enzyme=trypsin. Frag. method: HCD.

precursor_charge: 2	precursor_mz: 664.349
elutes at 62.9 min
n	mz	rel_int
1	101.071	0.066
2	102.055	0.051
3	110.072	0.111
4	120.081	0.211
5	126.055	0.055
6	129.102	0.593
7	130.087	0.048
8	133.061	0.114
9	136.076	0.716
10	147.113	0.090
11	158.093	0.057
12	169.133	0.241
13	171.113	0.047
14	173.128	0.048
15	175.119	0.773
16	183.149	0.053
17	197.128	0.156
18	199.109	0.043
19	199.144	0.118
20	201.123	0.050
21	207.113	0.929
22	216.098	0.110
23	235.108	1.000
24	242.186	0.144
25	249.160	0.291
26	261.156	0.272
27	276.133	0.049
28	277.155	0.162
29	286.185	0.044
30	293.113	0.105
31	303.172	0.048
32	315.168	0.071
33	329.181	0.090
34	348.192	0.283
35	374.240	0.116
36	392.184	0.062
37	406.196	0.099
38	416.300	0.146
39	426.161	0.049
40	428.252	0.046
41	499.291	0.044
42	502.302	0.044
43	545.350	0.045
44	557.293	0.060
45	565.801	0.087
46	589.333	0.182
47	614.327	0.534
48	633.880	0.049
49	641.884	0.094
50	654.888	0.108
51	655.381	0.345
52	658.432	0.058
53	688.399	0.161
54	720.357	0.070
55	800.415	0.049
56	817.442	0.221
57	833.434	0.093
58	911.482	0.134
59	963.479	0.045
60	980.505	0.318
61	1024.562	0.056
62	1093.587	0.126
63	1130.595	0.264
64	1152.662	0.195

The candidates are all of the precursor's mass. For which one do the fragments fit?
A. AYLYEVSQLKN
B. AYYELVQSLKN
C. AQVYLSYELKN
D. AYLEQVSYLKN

A, i.e. AYLYEVSQLKN. The matched b and y ions number 11 for A, 7 for B, 3 for C and 7 for D.

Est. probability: 0.99
Annotated peaks: 235.108 -> b_2; 207.113 -> a_2; 136.076 -> immonium Y; 980.505 -> y_8; 249.160 -> internal YL-CO; 348.192 -> b_3; 261.156 -> y_2; 817.442 -> y_7; 589.333 -> y_5; 277.155 -> internal YL; 688.399 -> y_6; 242.186 -> internal LK; 1093.587 -> y_9; 374.240 -> y_3; 133.061 -> y_1; 216.098 -> internal SQ; 293.113 -> internal YE; 406.196 -> internal LYE; 329.181 -> internal SQL; 315.168 -> internal VSQ; 101.071 -> immonium Q; 392.184 -> internal YEV; 102.055 -> immonium E; 800.415 -> y_7-NH3; 428.252 -> internal VSQL; 963.479 -> y_8-NH3; 502.302 -> y_4